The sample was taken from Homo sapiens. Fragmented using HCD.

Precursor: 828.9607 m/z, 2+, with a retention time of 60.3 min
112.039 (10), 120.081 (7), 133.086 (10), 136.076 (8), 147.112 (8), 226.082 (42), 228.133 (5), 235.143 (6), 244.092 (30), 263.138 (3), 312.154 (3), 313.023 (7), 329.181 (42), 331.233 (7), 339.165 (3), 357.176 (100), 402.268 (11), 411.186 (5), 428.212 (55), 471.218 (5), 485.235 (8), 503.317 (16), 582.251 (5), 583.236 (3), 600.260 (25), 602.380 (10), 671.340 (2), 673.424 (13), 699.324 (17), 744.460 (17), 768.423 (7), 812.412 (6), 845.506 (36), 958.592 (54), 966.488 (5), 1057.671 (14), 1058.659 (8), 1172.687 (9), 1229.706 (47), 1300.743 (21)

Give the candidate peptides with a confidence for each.
(ac)-SNLAGDVITAAVTAAIK (confidence 0.99)

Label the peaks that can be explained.
m/z 147.112: y1
m/z 331.233: y3
m/z 402.268: y4
m/z 503.317: y5
m/z 602.380: y6
m/z 673.424: y7
m/z 744.460: y8
m/z 845.506: y9
m/z 958.592: y10
m/z 1172.687: y12
m/z 1229.706: y13
m/z 1300.743: y14
m/z 244.092: b2
m/z 357.176: b3
m/z 428.212: b4
m/z 485.235: b5
m/z 600.260: b6
m/z 699.324: b7
m/z 812.412: b8
m/z 226.082: b2-H2O
m/z 339.165: b3-H2O
m/z 411.186: b4-NH3
m/z 582.251: b6-H2O
m/z 583.236: b6-NH3
m/z 966.488: b10-H2O
m/z 329.181: a3
m/z 228.133: int NL

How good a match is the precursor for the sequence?
The theoretical m/z is 828.9620, which gives an error of -1.5 ppm.

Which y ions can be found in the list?
y1, y3, y4, y5, y6, y7, y8, y9, y10, y12, y13 and y14.

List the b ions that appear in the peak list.
b2, b3, b4, b5, b6, b7 and b8.

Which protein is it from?
Reticulophagy regulator 1 (RETREG1, Q9H6L5), residues 410 to 426.